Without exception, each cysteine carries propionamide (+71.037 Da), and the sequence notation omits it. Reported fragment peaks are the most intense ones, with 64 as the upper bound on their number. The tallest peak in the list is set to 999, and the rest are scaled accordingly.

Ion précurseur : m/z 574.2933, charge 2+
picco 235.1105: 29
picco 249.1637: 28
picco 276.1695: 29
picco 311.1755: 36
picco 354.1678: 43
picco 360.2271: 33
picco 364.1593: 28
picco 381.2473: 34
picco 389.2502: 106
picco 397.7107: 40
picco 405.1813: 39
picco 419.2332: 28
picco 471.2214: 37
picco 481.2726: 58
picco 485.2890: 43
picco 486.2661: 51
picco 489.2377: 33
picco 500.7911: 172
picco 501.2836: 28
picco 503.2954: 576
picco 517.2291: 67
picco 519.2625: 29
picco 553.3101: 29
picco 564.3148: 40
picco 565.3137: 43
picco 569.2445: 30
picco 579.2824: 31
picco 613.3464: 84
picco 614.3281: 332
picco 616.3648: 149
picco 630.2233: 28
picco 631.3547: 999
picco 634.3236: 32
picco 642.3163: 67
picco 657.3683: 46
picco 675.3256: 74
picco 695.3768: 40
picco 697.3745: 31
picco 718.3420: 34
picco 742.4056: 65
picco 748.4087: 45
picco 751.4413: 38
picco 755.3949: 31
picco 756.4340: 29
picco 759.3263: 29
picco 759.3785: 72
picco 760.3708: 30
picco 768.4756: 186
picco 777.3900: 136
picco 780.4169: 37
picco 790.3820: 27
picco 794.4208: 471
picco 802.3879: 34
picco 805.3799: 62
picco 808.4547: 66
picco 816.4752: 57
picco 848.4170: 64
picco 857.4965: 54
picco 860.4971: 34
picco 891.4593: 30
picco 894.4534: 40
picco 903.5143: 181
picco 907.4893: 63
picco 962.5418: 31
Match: [-18.0106]-EELYQNLTR
Probability: 0.75
Lower-ranked matches: n/a
Observed mass: 1146.572 Da
Fragment ions: 631.3547 is y5+, 503.2954 is y4+, 794.4208 is y6+, 614.3281 is y5-NH3+, 777.3900 is y6-NH3+, 389.2502 is y3+, 613.3464 is y5-H2O+, 517.2291 is b4+, 907.4893 is y7+, 486.2661 is y4-NH3+, 485.2890 is y4-H2O+, 354.1678 is b3+, 397.7107 is y6++, 489.2377 is a4+, 276.1695 is y2+, 759.3263 is b6+

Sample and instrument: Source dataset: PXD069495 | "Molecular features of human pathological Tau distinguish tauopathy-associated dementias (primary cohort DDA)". The sample was taken from Homo sapiens. Sample conditions: material: cerebral cortex; clinical group: Alzheimer disease; extract: sarkosyl-insoluble fraction. The digest was prepared with trypsin. Tandem mass spectra were obtained on timsTOF Pro.